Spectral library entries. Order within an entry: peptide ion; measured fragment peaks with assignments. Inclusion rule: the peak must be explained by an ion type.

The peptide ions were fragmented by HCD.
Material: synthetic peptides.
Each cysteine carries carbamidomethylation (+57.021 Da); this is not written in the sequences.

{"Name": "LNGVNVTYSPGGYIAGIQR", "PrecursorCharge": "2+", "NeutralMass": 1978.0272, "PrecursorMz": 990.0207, "msms": [[172.072, 7, "internal NG"], [175.119, 16, "y1+"], [186.124, 9, "internal VN-CO"], [211.108, 4, "b2-NH3+"], [214.119, 14, "internal VN"], [228.134, 21, "b2+"], [267.145, 7, "b3-H2O+"], [271.140, 20, "internal NGV"], [285.156, 37, "b3+"], [286.152, 7, "y2-NH3+"], [297.157, 10, "internal NVT-H2O"], [303.177, 10, "y2+"], [315.166, 6, "internal NVT"], [375.167, 11, "internal PGGY"], [385.183, 10, "internal NGVN"], [473.283, 12, "y4+"], [481.243, 6, "b5-NH3+"], [488.250, 8, "internal PGGYI"], [498.268, 6, "b5+"], [544.317, 12, "y5+"], [559.286, 8, "internal PGGYIA"], [657.404, 8, "y6+"], [877.494, 5, "y8+"], [1014.545, 7, "y10-NH3+"], [1031.562, 100, "y10+"], [1100.587, 4, "y11-H2O+"], [1101.567, 4, "y11-NH3+"], [1118.594, 71, "y11+"], [1281.660, 56, "y12+"], [1382.708, 85, "y13+"], [1481.783, 16, "y14+"], [1578.790, 5, "y15-NH3+"], [1595.821, 25, "y15+"]]}
Confidence: 99%

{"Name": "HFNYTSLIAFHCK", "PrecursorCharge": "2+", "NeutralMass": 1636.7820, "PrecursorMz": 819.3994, "msms": [[110.071, 100, "immonium H"], [120.081, 15, "immonium F"], [129.102, 9, "y1-H2O+"], [136.075, 6, "immonium Y"], [147.112, 7, "y1+"], [201.124, 16, "internal SL"], [257.139, 57, "a2+"], [262.118, 7, "internal FN"], [285.134, 53, "b2+"], [290.115, 5, "y2-NH3+"], [298.097, 17, "internal HC"], [307.143, 35, "y2+"], [356.171, 11, "internal AFH"], [381.167, 29, "b3-H2O+"], [399.179, 6, "b3+"], [444.201, 35, "y3+"], [562.238, 6, "b4+"], [591.268, 11, "y4+"], [662.306, 18, "y5+"], [732.304, 5, "b6-H2O+"], [775.385, 10, "y6+"], [845.396, 5, "b7-H2O+"], [863.404, 7, "b7+"], [976.486, 11, "b8+"], [1076.563, 5, "y9+"]]}
Confidence: 99%

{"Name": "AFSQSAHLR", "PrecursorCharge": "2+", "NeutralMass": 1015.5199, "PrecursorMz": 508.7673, "msms": [[120.081, 19, "immonium F"], [175.119, 10, "y1+"], [191.118, 79, "a2+"], [198.088, 1, "internal SQ-H2O"], [216.098, 9, "internal SQ"], [219.113, 42, "b2+"], [235.107, 2, "internal FS"], [288.135, 4, "b3-H2O+"], [288.203, 10, "y2+"], [292.168, 1, "y5++"], [303.129, 2, "internal SQS"], [306.144, 10, "b3+"], [347.194, 4, "y6-H2O++"], [347.686, 6, "y6-NH3++"], [356.199, 9, "y6++"], [363.165, 1, "internal FSQ"], [390.709, 23, "y7-H2O++"], [399.715, 100, "y7++"], [416.195, 3, "b4-H2O+"], [425.262, 16, "y3+"], [434.204, 2, "b4+"], [464.245, 5, "y8-H2O++"], [464.738, 5, "y8-NH3++"], [473.249, 39, "y8++"], [496.300, 21, "y4+"], [499.763, 38, "parent-H2O++"], [503.227, 1, "b5-H2O+"], [521.233, 3, "b5+"], [574.262, 1, "b6-H2O+"], [583.331, 55, "y5+"], [592.268, 1, "b6+"], [694.366, 3, "y6-NH3+"], [701.341, 2, "a7+"], [711.391, 25, "y6+"], [729.331, 5, "b7+"], [780.414, 4, "y7-H2O+"], [781.399, 8, "y7-NH3+"], [798.422, 99, "y7+"], [842.418, 4, "b8+"], [945.494, 2, "y8+"]]}
Confidence: 99%